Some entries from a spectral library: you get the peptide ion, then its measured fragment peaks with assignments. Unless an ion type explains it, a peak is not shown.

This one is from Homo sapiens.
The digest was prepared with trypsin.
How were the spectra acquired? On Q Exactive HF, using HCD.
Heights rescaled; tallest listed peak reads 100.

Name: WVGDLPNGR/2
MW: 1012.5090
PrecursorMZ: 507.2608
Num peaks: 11
159.0912 53 W immonium
175.1188 15 y1
258.1599 100 a2
286.1539 14 b2
382.2084 5 internal-LPNG
426.2101 10 y4-NH3
443.2352 50 y4
556.3188 78 y5
671.3474 9 y6
728.3671 94 y7
827.4351 22 y8
Probability: 0.99

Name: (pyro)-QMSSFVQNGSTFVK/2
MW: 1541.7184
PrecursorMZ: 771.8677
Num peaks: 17
101.0711 27 Q immonium
120.0808 100 F immonium
129.1021 61 y1-H2O
130.0860 31 y1-NH3
147.1121 92 y1
243.0806 25 b2
246.1799 26 y2
330.1087 21 b3
399.1323 61 b4-H2O
417.1440 24 b4
546.1991 44 b5-H2O
564.2077 19 b5
638.3444 18 y6
752.3884 36 y7
863.4268 41 y8-NH3
880.4522 47 y8
979.5237 39 y9
Probability: 0.99

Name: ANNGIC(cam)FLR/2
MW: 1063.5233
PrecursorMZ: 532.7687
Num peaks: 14
120.0808 100 F immonium
158.0917 16 a2
169.0605 21 b2-NH3
175.1189 70 y1
186.0869 48 b2
283.1018 10 b3-NH3
288.2022 62 y2
340.1238 18 b4-NH3
435.2698 25 y3
595.3009 94 y4
708.3873 16 y5
765.4045 42 y6
862.4227 10 y7-NH3
879.4518 63 y7
Probability: 0.99